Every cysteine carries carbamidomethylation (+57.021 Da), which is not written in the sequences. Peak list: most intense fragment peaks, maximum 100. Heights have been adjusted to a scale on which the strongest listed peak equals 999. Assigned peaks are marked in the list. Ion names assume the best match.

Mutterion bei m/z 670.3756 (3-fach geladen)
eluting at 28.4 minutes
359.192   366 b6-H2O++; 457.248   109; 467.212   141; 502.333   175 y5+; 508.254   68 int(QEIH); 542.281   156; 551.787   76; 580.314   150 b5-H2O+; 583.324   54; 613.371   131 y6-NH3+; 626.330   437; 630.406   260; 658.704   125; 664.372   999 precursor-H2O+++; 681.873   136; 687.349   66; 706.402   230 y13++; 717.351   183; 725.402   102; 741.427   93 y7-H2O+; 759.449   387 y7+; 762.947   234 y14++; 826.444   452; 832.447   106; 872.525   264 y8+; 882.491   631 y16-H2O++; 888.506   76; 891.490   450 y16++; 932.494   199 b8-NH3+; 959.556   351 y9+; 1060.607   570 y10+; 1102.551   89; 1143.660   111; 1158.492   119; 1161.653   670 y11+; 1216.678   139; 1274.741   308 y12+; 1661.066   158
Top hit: QVQEIHLTTSLEQGGIKK
Confidence: 99%
PTMs: none | Error: +4.8 ppm | Matched intensity: 67% | Bond coverage: 10 of 17 | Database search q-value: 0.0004 | Stretches of unproven order: Q1-V2, Q3-E4, E12-Q13, G14-K18

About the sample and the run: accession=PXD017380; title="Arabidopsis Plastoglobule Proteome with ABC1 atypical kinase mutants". Species sampled: Arabidopsis thaliana. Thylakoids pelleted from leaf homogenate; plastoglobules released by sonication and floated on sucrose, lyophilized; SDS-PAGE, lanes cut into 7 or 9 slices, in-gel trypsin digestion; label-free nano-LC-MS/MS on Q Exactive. Experimental condition: strain: Col-0; time: 2.5 weeks growth; medium: soil, 16 hour photoperiod. Proteins were subjected to digestion with trypsin. The mass spectrometer used for acquisition was Q Exactive.